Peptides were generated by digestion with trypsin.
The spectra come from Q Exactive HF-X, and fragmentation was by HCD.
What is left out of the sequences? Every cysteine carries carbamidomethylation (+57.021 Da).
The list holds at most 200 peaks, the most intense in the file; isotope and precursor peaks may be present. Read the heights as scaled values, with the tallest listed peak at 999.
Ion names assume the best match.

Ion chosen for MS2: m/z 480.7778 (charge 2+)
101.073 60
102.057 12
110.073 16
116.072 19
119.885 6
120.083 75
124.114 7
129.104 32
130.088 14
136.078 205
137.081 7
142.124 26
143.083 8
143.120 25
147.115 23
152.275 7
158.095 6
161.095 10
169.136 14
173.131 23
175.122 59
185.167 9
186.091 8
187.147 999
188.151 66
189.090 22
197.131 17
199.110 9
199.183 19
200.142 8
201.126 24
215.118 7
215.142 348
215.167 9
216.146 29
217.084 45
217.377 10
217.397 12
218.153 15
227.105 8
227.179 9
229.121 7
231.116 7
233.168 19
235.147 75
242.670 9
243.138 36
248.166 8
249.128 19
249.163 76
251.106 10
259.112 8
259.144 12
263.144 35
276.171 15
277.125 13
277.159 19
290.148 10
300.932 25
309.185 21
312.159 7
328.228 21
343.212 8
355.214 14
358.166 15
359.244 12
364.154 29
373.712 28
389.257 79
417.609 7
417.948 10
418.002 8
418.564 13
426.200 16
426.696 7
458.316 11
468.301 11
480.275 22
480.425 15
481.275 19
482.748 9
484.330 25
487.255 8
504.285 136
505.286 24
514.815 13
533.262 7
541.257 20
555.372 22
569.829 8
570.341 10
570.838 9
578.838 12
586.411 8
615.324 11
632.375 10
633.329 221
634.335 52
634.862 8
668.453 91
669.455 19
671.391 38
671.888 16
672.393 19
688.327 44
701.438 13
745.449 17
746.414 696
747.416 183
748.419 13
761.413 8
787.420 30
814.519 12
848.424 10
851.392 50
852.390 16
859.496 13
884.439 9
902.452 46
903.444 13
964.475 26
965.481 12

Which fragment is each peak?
[(175.122, "y1"), (276.171, "y2"), (389.257, "y3"), (504.285, "y4"), (633.329, "y5"), (746.414, "y6"), (373.712, "y6++"), (859.496, "y7"), (215.142, "b2"), (328.228, "b3"), (158.095, "y1-NH3"), (259.144, "y2-NH3"), (487.255, "y4-NH3"), (615.324, "y5-H2O"), (197.131, "b2-H2O"), (187.147, "a2"), (199.183, "int(II-CO)"), (201.126, "int(DL-CO)"), (227.179, "int(II)"), (229.121, "int(DL)"), (243.138, "int(IE)"), (358.166, "int(IED)"), (102.057, "imm. E"), (188.151, "a2 isotope"), (216.146, "b2 isotope"), (505.286, "y4 isotope"), (634.335, "y5 isotope"), (747.416, "y6 isotope"), (748.419, "y6 2nd isotope")]

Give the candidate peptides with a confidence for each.
TIIEDLTR
Chance of being right: 0.99

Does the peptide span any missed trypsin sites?
The peptide contains none.

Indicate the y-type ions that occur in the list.
y1, y2, y3, y4, y5, y6 and y7.

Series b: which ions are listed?
b2 and b3.

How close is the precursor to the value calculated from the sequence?
Calculation gives m/z 480.7717, hence an error of +12.8 ppm.